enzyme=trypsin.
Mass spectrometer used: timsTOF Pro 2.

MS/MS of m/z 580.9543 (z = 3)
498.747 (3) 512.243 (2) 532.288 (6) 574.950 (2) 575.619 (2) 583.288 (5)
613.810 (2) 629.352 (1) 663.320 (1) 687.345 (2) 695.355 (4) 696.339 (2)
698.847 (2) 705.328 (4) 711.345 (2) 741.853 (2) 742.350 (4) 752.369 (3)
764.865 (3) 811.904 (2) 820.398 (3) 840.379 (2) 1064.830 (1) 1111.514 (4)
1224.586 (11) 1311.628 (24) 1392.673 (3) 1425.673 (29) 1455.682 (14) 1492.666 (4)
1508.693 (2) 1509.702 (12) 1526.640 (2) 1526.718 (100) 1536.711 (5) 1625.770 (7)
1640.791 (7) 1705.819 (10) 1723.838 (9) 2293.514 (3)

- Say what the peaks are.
  y4 at 512.243, y5 at 583.288, y6 at 711.345, y7 at 840.379, y8++ at 498.747, y9 at 1111.514, y10 at 1224.586, y11 at 1311.628, y12 at 1425.673, y13 at 1526.718, y14++ at 820.398, y13-H2O at 1508.693, y13-NH3 at 1509.702, y14-NH3++ at 811.904, parent-H2O+++ at 574.950

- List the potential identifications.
  TLTNSLDREQASSYR
Confidence: 99%

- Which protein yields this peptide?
  Desmoglein-3 (DSG3, P32926), residues 220 to 234.

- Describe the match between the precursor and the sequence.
  The computed m/z is 580.9552; the error is therefore -1.6 ppm.